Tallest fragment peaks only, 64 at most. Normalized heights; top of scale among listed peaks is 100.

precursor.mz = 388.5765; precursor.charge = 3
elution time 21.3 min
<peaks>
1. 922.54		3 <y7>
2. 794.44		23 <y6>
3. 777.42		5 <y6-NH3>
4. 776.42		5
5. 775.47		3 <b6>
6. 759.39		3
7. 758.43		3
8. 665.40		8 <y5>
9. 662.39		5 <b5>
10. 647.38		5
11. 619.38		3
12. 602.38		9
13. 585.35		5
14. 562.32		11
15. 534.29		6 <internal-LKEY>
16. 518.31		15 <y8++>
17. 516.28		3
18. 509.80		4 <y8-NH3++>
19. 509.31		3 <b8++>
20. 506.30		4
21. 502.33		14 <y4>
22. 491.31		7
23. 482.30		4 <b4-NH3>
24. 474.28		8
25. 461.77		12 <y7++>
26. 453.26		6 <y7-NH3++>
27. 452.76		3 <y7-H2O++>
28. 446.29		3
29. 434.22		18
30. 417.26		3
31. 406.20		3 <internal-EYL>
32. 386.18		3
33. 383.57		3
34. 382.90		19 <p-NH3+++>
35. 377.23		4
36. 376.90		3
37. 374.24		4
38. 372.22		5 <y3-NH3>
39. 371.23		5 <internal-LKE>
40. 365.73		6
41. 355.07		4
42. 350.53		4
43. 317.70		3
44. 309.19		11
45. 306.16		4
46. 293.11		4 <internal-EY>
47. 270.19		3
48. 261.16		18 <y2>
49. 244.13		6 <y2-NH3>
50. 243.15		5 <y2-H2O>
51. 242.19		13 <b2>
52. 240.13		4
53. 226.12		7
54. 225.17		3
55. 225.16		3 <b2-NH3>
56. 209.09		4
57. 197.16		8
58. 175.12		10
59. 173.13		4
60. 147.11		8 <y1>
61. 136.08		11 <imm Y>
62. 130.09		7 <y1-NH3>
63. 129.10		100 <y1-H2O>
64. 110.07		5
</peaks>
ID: KLKEYLKNK
How sure: high, 99%
Elemental formula: C54H94N14O14 | Precursor error: +0.2 ppm | Backbone bonds with an ion: 8 of 8 | From protein: Vacuolar protein sorting-associated protein 4B (VPS4B, O75351) | Protein positions: 71-79 | Protein's organism: Homo sapiens | Measured neutral mass: 1162.708 Da | Order not fixed by the main ion series: none

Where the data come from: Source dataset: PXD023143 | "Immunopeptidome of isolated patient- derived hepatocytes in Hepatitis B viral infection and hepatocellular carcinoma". The biological material was derived from Homo sapiens. Conditions of this sample: extract: HLA-I bound peptides (immunoprecipitation). Keep in mind that nobody digested this sample with a protease before measuring it. Precursors were fragmented using HCD; instrument: Orbitrap Fusion Lumos.